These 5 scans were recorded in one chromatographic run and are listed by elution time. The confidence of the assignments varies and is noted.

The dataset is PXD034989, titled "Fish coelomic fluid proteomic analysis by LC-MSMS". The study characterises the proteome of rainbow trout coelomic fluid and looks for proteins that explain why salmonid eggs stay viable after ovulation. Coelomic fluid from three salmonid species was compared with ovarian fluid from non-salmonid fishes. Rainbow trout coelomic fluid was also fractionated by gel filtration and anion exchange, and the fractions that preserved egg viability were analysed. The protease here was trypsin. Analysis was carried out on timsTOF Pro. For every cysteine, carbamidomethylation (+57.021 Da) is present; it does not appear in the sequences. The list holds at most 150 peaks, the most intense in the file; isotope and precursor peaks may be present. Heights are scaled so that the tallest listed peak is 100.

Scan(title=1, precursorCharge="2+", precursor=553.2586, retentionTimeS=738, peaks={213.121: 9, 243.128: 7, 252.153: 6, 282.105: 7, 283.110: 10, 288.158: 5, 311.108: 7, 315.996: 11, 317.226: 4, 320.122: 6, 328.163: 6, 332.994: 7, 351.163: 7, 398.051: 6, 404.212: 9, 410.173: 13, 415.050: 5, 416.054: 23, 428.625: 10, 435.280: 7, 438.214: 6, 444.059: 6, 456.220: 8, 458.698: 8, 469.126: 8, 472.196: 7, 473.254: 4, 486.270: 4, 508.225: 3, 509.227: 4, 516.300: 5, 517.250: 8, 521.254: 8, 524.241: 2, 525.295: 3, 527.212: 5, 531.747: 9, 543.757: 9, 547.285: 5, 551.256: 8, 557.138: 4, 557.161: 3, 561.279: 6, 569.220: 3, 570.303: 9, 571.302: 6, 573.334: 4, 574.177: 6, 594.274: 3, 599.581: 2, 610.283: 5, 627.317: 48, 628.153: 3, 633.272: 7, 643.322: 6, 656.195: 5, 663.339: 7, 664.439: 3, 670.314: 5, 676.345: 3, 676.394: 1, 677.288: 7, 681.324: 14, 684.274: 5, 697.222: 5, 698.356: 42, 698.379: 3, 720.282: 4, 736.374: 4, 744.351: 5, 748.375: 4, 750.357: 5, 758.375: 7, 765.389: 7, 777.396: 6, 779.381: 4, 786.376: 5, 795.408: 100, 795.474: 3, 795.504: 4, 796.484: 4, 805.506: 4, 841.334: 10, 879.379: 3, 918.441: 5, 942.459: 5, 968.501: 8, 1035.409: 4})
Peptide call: M[Oxidation]YPAGPNSPR, 99%
Modified residues: oxidation on M1
Monoisotopic mass: 1104.5022 Da
Precursor mass error: +0.4 ppm
Observed mass: 1104.503 Da
Stretches of unproven order: M1-Y2, N7-R10
Marked peaks: 795.408 y8, 627.317 y6, 698.356 y7, 681.324 y7-NH3, 283.110 a2, 570.303 y5, 456.220 y4-NH3, 633.272 b6, 311.108 b2, 571.302 y5+i, 777.396 y8-H2O, 610.283 y6-NH3, 473.254 y4

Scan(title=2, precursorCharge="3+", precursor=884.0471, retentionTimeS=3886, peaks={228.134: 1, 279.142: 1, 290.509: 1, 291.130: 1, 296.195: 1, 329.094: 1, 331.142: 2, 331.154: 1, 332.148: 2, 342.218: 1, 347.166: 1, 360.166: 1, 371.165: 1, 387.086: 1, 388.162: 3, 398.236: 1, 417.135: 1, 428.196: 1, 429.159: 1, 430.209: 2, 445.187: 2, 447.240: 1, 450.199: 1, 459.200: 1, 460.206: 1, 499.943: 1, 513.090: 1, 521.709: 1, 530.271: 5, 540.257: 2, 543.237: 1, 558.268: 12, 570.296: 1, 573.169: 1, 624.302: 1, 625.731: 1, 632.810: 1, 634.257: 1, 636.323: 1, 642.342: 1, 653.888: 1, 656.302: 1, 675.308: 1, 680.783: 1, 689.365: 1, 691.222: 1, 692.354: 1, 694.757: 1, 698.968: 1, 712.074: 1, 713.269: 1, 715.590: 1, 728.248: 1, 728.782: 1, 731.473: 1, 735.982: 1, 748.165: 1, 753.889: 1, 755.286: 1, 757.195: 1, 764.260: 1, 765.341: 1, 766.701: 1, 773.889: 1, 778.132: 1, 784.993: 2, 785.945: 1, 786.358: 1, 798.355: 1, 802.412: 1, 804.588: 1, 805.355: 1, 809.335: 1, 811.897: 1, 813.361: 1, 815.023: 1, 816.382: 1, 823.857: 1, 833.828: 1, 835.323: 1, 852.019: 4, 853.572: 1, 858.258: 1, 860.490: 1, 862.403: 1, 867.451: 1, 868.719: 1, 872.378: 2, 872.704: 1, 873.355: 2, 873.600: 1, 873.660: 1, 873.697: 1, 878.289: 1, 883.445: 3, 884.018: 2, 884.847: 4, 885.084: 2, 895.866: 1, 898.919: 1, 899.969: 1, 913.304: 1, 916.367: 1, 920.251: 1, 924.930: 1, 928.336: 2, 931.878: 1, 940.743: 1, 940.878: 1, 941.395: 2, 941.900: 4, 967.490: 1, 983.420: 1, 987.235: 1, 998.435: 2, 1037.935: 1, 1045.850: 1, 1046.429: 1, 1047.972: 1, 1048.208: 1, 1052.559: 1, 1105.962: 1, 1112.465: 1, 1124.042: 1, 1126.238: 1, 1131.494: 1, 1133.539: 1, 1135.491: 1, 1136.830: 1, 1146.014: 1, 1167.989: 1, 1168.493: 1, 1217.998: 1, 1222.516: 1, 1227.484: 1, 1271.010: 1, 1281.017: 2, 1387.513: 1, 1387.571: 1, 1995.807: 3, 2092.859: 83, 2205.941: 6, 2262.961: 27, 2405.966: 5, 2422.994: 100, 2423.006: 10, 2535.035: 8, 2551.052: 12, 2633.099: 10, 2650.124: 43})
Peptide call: VQCGLPDITAAHCDAINCCFDGR, 90%
Modified residues: only the fixed ones
Monoisotopic mass: 2649.1192 Da
Precursor mass error: +0.1 ppm
Observed mass: 2649.119 Da
Stretches of unproven order: D7-T9, A10-H12, N17-F20, D21-R23
Marked peaks: 2422.994 y21, 2092.859 y18, 2650.124 parent, 2262.961 y20, 2551.052 y22, 558.268 b5, 2205.941 y19, 530.271 a5, 2405.966 y21-NH3, 1995.807 y17, 388.162 b3, 331.142 internal CGL, 445.187 b4, 540.257 b5-H2O, 928.336 y7, 833.828 y14(2+), 459.200 internal QCGL, 805.355 b15(2+), 1037.935 y18-H2O(2+), 1112.465 y9, 1387.513 y11, 1227.484 y10, 228.134 b2, 428.196 internal CGLP, 360.166 a3, 347.166 y3

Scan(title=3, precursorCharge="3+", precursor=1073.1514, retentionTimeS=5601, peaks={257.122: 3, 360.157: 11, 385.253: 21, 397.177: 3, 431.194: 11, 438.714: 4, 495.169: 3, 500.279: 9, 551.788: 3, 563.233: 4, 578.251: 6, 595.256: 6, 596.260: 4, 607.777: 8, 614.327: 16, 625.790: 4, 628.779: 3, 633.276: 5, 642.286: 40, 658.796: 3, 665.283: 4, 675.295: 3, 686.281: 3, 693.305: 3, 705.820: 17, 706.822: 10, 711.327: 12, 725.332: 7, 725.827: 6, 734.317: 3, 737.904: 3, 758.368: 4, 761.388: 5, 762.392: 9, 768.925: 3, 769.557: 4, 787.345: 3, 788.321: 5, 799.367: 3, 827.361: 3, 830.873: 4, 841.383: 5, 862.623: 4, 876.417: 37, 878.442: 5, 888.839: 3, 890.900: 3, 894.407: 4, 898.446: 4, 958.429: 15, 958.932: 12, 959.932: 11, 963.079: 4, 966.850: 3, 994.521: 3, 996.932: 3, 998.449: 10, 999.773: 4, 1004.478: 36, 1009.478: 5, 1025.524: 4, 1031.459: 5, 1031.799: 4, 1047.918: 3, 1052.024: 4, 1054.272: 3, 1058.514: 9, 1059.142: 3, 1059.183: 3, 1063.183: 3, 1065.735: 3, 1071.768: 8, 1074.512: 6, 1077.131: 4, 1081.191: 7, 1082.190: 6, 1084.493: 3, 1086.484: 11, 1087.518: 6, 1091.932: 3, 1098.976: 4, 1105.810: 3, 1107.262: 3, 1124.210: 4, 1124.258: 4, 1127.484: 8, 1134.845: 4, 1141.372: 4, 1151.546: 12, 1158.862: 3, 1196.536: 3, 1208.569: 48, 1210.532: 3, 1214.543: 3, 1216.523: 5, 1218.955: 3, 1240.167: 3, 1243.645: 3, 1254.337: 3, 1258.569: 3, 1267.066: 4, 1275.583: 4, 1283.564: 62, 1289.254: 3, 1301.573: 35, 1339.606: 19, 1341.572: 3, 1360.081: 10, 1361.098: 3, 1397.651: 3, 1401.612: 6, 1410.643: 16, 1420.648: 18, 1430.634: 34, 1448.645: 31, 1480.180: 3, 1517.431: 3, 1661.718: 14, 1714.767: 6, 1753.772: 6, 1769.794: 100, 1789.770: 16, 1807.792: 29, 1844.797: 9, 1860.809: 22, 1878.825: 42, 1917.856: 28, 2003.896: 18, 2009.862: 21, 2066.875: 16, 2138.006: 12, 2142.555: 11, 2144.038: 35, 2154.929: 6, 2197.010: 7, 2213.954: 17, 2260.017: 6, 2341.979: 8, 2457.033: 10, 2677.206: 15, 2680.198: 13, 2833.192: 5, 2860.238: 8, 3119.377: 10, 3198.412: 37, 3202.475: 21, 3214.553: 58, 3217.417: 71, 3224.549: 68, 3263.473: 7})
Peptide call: TDYDVGHAVQQSFPDFAMGFQDFNDPLR, 99%
Modified residues: none
Monoisotopic mass: 3216.4247 Da
Precursor mass error: +2.4 ppm
Protein: Inter-alpha-trypsin inhibitor heavy chain H3-like (LOC110494030, A0A8C7VP41)
Observed mass: 3216.432 Da
Stretches of unproven order: T1-D4, V5-H7, A8-V9, P14-D15, P26-R28
Marked peaks: 1769.794 y15, 3217.417 parent, 1283.564 b12-H2O, 1208.569 y10, 1878.825 b17, 642.286 b12-H2O(2+), 876.417 y7, 1004.478 y8, 1301.573 b12, 1430.634 b13-H2O, 1448.645 b13, 1807.792 b16, 1860.809 b17-H2O, 385.253 y3, 2009.862 b18, 1339.606 y11, 1420.648 a13, 2003.896 y17, 2213.954 b20, 705.820 y12(2+), 2066.875 b19, 1789.770 b16-H2O, 1410.643 y12, 614.327 y5, 958.429 b9, 1151.546 y9, 360.157 internal FPD, 1086.484 b10, 431.194 internal PDFA, 2457.033 b22, 500.279 y4, 607.777 b11(2+), 2260.017 y19, 761.388 y6, 2833.192 b25, 788.321 b7, 438.714 y7(2+), 830.873 b15(2+), 1098.976 b20-NH3(2+), 1275.583 y22-NH3(2+), 996.932 b18-NH3(2+), 495.169 b4, 1196.536 b11-H2O, 1214.543 b11, 257.122 internal QQ

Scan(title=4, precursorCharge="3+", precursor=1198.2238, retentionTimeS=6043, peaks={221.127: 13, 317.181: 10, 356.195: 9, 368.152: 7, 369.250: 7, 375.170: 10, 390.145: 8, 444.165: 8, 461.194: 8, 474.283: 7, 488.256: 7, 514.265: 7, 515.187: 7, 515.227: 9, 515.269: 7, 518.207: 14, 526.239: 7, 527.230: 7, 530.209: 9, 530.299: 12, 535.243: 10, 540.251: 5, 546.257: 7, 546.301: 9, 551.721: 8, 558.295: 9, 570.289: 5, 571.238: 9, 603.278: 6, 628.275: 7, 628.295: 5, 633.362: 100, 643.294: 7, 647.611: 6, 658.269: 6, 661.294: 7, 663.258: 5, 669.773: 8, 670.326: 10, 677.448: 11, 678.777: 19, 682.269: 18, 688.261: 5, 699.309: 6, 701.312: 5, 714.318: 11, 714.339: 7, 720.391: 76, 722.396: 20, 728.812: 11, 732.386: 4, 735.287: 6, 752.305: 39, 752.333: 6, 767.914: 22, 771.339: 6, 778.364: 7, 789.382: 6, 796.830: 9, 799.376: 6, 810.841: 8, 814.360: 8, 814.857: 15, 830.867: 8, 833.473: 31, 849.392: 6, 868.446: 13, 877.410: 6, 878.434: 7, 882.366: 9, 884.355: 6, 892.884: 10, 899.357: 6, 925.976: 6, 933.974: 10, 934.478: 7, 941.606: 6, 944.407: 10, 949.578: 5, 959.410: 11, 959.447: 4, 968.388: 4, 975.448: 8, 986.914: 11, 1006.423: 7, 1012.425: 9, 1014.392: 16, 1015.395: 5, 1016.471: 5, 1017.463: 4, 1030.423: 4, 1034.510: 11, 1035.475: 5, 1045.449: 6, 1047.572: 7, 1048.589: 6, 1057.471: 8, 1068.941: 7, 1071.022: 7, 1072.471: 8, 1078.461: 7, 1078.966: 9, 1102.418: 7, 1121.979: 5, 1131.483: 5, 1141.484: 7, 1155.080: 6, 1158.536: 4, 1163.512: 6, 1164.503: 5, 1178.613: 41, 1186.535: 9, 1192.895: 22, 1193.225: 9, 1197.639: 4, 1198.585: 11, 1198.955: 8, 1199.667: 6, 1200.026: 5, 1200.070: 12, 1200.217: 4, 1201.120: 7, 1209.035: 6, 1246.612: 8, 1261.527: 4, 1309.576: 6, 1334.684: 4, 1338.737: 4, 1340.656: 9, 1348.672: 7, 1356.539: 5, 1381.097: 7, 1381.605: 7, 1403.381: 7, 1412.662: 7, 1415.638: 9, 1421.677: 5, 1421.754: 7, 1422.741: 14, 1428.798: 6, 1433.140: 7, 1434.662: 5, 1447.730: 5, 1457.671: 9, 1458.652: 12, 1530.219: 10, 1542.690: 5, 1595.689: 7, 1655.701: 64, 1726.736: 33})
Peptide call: CQTQYAFDSPSAVAEAMGGSLSGVMDVLSPEFIK, 90%
Modified residues: only the fixed ones
Monoisotopic mass: 3591.6572 Da
Precursor mass error: -2.1 ppm
Observed mass: 3591.650 Da
Stretches of unproven order: C1-T3, Y5-A6, P10-A12, V13-E15, G18-S20, G23-V24, D26-V27, P30-K34
Marked peaks: 633.362 y5, 720.391 y6, 1655.701 b15, 1178.613 y10, 752.305 b6, 1726.736 b16, 833.473 y7, 767.914 y14(2+), 1014.392 b8, 518.207 b4, 868.446 y17(2+), 933.974 y18(2+), 317.181 y5(2+), 375.170 internal SGVM, 390.145 b3, 1246.612 y25(2+), 934.478 y18(2+)+i, 1047.572 y9, 1412.662 y28-NH3(2+), 1421.754 y13, 899.357 b7, 735.287 b6-NH3, 1015.395 b8+i, 1356.539 b12, 663.258 b5-H2O, 1334.684 y12

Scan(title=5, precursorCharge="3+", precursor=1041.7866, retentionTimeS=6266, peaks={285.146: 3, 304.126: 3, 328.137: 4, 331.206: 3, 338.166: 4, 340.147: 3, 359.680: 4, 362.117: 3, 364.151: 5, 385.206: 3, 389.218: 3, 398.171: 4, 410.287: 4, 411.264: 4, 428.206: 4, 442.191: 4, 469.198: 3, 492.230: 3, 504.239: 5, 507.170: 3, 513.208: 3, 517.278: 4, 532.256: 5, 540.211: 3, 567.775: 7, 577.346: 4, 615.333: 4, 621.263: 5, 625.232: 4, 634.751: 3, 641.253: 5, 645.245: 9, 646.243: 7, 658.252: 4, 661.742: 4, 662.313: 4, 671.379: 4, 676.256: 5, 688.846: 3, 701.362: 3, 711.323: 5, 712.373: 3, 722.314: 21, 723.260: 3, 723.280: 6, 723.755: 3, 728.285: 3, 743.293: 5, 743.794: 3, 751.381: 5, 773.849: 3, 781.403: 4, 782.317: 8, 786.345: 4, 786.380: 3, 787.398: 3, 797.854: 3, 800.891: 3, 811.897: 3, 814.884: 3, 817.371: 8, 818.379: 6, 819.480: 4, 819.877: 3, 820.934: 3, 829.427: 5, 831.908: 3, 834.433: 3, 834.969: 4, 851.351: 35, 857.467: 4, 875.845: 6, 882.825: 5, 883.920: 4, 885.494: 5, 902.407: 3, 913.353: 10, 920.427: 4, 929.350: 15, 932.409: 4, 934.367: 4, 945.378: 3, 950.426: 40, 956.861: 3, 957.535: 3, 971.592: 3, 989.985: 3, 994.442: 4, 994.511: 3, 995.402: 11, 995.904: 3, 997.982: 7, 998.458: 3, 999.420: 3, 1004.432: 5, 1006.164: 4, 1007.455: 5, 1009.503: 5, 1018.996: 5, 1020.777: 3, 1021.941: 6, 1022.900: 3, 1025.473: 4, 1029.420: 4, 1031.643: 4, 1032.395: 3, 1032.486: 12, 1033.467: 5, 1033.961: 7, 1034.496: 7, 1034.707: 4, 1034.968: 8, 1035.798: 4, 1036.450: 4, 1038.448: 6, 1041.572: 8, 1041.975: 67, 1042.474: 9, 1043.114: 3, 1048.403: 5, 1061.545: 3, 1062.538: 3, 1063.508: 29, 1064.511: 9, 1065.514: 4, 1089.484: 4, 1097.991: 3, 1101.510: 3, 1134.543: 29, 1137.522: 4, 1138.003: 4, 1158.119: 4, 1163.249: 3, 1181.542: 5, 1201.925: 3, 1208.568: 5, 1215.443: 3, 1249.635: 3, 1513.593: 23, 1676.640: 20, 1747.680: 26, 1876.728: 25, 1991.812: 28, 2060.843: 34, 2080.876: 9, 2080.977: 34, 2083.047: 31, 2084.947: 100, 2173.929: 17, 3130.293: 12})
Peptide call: ITSGYMM[Oxidation]M[Oxidation]TGMNYYAELAIVETECNAK, 35%; else ITSGYM[Oxidation]MM[Oxidation]TGMNYYAELAIVETECNAK, 30%; else ITSGYMM[Oxidation]MTGM[Oxidation]NYYAELAIVETECNAK, 5%; else ITSGYM[Oxidation]MMTGM[Oxidation]NYYAELAIVETECNAK, 5%
Too few site-determining ions to place the modification firmly.
Observed mass: 3122.338 Da
Marked peaks for the leading candidate: 950.426 y8, 851.351 y7, 2060.843 b18, 1063.508 y9, 1134.543 y10, 1747.680 b15, 1876.728 b16, 1513.593 b13, 722.314 y6, 1676.640 b14, 2173.929 b19, 929.350 b8-H2O, 1064.511 y9+i, 782.317 b7-H2O, 567.775 y10(2+), 621.263 y5, 532.256 y9(2+), 504.239 b5-H2O, 364.151 internal YAE, 1048.403 b9, 398.171 internal YYA, 932.409 y8-H2O, 1065.514 y9+2i, 1035.798 parent-H2O(3+), 688.846 y12(2+), 385.206 internal AELA, 492.230 y4